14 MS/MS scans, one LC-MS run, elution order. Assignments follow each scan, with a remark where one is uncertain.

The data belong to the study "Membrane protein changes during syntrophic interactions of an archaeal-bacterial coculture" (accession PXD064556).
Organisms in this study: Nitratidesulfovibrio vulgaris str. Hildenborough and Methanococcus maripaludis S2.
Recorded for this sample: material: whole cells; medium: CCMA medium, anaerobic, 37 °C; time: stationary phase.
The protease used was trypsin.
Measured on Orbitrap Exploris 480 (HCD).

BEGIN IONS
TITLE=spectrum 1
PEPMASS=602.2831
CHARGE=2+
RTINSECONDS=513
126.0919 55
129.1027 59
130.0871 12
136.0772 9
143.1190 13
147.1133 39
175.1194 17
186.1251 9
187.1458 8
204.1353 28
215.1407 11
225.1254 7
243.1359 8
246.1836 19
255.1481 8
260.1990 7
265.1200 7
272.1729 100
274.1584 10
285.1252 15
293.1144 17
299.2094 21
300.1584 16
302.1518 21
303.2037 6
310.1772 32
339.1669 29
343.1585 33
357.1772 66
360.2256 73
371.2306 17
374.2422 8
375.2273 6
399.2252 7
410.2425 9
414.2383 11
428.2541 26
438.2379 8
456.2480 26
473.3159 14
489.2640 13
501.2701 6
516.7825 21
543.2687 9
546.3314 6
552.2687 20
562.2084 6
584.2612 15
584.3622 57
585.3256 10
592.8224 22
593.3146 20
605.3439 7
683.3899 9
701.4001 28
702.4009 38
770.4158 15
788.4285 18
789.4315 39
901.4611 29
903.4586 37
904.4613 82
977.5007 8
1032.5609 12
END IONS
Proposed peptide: no peptide assigned
Observed mass: 1202.552 Da

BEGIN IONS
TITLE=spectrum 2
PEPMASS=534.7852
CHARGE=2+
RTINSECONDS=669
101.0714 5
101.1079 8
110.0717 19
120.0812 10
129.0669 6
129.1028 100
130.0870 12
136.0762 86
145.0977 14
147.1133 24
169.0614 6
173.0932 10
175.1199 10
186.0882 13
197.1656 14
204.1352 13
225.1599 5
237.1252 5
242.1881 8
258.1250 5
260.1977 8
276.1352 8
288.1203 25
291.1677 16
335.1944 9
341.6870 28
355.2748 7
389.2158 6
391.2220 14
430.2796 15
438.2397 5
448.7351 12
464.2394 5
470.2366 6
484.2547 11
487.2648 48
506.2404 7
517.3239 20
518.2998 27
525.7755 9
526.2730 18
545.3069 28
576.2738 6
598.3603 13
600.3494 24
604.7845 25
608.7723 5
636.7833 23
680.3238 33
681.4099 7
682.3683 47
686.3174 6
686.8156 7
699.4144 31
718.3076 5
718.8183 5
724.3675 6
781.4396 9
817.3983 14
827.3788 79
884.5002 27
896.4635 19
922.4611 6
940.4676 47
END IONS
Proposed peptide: TADVHDALAR (confidence 90%)
PTMs: none | Elemental formula: C44H73N15O16 | Explained intensity: 24% | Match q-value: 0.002 | Source protein: Lipoprotein (Dvul_1730, A0A0H3AAW2) | Observed mass: 1067.556 Da
Marked peaks:
imm. H 110.0717
a2 145.0977
b2 173.0932
y1 175.1199
b3 288.1203
y6++ 341.6870
y7++ 391.2220
y4 430.2796
y8++ 448.7351
y9++ 484.2547
b5-H2O 506.2404
precursor-H2O++ 525.7755
y5 545.3069
y6 682.3683
y7 781.4396
y8 896.4635
Probably co-isolated: KIIQDTYGGM[Oxidation]GHHGGGAFSGK (4+, m/z 534.26): y1 147.1133, y2 204.1352, b2 242.1881, y3 291.1677, b3 355.2748, y4 438.2397, b5 598.3603, y9 817.3983

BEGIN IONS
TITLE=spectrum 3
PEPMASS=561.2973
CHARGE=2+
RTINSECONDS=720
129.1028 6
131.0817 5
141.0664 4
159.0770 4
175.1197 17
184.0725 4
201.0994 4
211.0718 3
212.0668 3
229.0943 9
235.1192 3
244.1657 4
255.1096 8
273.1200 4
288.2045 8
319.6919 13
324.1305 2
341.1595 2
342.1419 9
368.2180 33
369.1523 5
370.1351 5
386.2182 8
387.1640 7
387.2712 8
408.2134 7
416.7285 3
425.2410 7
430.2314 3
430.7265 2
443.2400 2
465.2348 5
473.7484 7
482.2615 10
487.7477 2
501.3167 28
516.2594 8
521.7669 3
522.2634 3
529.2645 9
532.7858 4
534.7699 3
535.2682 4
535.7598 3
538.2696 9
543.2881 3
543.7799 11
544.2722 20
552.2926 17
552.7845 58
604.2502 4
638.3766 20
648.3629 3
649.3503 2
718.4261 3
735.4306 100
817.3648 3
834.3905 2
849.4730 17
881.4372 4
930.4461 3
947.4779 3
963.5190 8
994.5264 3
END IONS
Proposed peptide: no confident match
Observed mass: 1120.580 Da

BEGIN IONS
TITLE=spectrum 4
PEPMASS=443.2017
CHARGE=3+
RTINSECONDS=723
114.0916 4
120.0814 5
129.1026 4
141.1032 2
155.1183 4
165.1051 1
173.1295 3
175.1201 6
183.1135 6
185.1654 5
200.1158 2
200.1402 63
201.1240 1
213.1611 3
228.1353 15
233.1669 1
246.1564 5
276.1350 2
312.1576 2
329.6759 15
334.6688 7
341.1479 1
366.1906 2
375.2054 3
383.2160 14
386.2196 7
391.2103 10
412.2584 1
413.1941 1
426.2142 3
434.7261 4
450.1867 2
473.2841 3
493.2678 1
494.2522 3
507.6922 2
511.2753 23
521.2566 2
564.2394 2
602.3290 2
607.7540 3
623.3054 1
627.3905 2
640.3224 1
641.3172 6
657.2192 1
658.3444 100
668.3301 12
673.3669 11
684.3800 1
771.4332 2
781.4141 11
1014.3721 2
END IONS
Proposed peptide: no confident match
Observed mass: 1326.583 Da

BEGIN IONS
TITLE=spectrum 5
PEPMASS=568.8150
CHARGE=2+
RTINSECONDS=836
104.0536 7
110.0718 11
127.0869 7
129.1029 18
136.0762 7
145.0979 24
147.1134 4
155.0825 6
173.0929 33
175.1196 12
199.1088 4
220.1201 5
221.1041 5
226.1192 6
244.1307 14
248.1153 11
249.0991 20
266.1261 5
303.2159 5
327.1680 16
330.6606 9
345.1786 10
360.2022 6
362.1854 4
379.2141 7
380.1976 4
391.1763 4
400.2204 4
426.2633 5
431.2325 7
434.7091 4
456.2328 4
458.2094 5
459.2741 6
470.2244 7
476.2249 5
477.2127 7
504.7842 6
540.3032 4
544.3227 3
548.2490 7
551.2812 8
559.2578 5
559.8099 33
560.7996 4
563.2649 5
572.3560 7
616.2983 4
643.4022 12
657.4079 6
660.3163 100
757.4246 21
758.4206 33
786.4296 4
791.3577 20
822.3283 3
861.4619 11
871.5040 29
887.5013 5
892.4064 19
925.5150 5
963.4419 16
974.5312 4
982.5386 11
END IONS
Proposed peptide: QHIDALVANR (confidence 98%)
PTMs: none | Elemental formula: C48H81N17O15 | Explained intensity: 32% | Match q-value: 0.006 | Source protein: Methyltransferase small (DVU_2209, Q729Y8) | Observed mass: 1135.615 Da
Marked peaks:
imm. H 110.0718
y1 175.1196
b2-H2O 248.1153
b2-NH3 249.0991
b2 266.1261
y3 360.2022
b3-NH3 362.1854
b3 379.2141
y4 459.2741
b4-H2O 476.2249
b4-NH3 477.2127
y9++ 504.7842
b5-NH3 548.2490
precursor-H2O++ 559.8099
y5 572.3560
y6 643.4022
y7 758.4206
y8 871.5040

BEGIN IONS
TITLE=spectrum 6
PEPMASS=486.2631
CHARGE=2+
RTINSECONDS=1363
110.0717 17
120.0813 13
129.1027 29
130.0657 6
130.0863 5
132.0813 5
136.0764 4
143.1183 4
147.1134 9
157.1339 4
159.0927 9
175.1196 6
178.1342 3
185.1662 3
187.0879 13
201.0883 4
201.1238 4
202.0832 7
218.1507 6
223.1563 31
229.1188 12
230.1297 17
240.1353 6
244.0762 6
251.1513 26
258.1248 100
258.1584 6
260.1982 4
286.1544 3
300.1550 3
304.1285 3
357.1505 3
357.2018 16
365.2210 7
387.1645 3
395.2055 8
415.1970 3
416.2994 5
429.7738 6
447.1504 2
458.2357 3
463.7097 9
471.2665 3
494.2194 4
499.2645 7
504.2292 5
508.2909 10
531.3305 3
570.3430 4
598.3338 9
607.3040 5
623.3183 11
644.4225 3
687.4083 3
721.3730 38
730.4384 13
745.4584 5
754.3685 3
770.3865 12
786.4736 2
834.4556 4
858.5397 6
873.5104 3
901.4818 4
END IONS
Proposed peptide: no confident match
Observed mass: 970.512 Da

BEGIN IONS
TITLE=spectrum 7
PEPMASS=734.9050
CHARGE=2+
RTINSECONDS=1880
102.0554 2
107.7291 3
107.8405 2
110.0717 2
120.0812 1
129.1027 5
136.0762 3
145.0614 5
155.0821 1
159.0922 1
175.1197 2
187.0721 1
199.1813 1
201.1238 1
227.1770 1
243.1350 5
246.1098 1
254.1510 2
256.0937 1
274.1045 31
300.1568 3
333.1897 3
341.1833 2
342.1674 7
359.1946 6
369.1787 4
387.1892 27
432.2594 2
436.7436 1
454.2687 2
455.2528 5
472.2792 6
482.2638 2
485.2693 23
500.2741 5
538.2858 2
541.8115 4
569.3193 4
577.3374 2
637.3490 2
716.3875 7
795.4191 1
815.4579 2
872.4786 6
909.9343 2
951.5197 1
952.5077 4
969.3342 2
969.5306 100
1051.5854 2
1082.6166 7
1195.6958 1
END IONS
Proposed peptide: no peptide assigned
Observed mass: 1467.795 Da

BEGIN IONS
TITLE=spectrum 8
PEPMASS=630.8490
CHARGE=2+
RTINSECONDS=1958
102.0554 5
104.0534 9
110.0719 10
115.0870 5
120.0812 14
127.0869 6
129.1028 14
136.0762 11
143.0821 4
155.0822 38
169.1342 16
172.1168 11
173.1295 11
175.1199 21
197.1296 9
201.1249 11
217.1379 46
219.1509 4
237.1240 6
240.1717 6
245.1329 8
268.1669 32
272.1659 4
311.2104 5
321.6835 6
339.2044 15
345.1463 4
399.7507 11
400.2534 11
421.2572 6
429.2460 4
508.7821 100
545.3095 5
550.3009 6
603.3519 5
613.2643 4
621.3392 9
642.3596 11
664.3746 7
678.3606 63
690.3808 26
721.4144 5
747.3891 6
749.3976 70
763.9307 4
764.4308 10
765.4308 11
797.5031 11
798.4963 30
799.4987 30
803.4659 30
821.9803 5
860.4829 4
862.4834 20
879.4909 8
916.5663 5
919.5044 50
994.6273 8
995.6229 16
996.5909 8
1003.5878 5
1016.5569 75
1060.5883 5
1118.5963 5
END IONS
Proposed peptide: MIPGLAGAEFVR (confidence 99%)
PTMs: none | Elemental formula: C57H93N15O15S | Explained intensity: 58% | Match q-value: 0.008 | Source protein: Methylenetetrahydrofolate--tRNA-(uracil-5-)-methyltransferase TrmFO (trmFO, Q729K0) | Observed mass: 1259.683 Da
Marked peaks:
imm. E 102.0554
imm. M 104.0534
imm. F 120.0812
internal PG-CO 127.0869
internal PG 155.0822
y1 175.1199
a2 217.1379
b2 245.1329
internal IPG 268.1669
internal PGLA 339.2044
y3 421.2572
y10++ 508.7821
y4 550.3009
y5 621.3392
y6 678.3606
y7 749.3976
y8 862.4834
y9 919.5044
y10 1016.5569

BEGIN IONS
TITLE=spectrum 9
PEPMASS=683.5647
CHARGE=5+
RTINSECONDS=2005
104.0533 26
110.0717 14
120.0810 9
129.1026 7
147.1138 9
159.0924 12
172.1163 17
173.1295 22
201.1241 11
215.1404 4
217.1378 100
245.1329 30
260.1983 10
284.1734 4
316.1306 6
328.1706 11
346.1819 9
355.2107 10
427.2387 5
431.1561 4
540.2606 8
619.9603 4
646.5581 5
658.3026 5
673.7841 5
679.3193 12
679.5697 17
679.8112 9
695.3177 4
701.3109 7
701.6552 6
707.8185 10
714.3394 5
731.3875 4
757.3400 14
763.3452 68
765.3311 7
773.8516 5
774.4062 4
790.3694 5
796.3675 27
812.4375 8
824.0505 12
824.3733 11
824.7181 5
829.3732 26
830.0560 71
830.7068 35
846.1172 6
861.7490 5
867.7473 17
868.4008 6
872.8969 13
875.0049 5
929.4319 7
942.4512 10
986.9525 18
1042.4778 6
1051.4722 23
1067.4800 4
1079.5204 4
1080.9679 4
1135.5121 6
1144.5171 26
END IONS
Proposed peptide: QGHHVTAFTDEEEAIAHIRDKGADLAILDIK (confidence 60%)
Observed mass: 3412.787 Da
Marked peaks:
imm. H 110.0717
imm. F 120.0810
y1-H2O 129.1026
y1 147.1138
y2 260.1983
b7-NH3 714.3394
y22+++ 812.4375
b15-H2O++ 824.3733
y23+++ 846.1172
y16++ 875.0049
Probably co-isolated: MLTVWEDLSKDGYDHLTEEDAHK (4+, m/z 683.82): b2 245.1329, y2 284.1734, b3 346.1819, y3 355.2107, y7 829.3732, y8 942.4512, y9 1079.5204

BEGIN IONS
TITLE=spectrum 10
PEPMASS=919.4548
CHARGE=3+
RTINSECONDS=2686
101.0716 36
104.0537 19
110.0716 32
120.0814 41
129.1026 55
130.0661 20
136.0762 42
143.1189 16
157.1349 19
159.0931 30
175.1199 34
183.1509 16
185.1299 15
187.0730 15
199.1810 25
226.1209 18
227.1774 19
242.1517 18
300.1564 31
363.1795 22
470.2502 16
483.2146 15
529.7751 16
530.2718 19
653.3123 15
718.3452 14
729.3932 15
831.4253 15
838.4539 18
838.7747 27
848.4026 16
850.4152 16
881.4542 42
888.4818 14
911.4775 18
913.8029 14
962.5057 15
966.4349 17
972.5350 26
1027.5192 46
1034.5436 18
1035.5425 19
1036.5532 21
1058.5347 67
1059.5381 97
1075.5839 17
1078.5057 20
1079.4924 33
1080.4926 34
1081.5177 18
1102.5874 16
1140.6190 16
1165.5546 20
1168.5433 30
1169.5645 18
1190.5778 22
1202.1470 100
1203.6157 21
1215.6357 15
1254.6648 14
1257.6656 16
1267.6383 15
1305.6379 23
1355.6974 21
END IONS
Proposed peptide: unidentified
Observed mass: 2755.343 Da

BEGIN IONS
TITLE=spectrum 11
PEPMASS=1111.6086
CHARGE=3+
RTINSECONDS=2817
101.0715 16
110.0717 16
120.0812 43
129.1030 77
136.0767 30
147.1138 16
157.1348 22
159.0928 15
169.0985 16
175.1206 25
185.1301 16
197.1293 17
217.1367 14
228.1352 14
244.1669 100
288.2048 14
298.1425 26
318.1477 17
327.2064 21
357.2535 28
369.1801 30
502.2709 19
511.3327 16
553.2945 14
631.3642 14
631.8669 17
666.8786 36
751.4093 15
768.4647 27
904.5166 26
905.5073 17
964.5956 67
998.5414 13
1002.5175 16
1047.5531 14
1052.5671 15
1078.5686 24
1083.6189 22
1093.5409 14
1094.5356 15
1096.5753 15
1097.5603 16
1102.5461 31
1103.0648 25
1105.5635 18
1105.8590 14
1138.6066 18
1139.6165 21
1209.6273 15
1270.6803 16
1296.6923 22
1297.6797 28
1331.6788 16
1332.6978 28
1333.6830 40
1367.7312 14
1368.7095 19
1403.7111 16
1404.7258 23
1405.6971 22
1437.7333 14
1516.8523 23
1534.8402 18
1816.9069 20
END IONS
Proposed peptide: not identified
Observed mass: 3331.804 Da

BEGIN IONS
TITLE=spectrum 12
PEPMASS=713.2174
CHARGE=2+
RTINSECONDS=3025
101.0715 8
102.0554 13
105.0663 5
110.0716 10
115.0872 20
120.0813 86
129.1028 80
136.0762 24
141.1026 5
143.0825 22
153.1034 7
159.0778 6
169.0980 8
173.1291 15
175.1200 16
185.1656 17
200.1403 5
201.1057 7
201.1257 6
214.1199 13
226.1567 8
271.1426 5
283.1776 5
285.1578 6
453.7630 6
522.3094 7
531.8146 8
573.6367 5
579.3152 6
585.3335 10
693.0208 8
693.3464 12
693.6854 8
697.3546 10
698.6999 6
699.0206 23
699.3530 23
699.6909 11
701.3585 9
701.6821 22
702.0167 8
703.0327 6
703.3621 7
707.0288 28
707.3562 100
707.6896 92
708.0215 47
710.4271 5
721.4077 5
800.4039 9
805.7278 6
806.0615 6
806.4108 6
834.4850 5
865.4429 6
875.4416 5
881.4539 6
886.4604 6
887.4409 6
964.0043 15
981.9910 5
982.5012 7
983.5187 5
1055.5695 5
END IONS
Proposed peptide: no reliable match
Observed mass: 1424.420 Da

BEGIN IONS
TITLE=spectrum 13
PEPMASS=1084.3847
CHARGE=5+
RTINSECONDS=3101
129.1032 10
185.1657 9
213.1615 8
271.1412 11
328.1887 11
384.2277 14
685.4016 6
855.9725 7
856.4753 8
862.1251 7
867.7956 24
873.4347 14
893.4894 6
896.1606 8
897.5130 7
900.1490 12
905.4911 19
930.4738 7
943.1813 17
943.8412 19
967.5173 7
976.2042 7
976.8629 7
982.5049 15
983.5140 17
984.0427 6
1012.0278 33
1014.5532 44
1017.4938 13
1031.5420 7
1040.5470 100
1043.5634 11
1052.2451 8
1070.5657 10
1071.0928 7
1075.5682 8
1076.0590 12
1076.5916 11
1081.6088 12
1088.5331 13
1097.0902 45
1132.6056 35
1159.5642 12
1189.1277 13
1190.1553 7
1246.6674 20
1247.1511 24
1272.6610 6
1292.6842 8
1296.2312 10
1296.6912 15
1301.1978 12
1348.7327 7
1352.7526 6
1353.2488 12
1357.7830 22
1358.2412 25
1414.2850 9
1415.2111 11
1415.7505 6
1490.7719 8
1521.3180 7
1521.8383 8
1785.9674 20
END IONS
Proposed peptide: not identified
Observed mass: 5416.887 Da

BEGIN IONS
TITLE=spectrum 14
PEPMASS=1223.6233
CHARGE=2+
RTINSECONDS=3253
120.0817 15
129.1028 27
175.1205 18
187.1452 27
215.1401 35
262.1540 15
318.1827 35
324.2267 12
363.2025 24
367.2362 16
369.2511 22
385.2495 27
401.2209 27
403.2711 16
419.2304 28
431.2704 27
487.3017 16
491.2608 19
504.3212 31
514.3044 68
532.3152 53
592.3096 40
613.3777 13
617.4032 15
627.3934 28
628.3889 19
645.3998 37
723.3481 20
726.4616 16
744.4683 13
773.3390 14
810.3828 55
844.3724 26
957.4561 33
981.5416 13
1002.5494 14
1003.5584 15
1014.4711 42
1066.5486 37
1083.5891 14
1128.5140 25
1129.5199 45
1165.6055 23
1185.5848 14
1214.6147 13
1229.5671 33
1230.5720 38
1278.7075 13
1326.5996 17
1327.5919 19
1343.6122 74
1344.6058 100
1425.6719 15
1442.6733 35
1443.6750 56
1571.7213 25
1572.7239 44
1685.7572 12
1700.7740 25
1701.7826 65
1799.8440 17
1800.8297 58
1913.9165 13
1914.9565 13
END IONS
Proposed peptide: not identified
Observed mass: 2445.232 Da
A peptide near this m/z would explain some peaks: TLLGFIVEEVNTNGFSMTQTSR (2+, m/z 1222.62): y1 175.1205, b2 215.1401, y4 491.2608, b5 532.3152, b6 645.3998, y6 723.3481, b7 744.4683, y7 810.3828, b9 1002.5494, y9 1014.4711, y10 1128.5140, y13 1442.6733, y14 1571.7213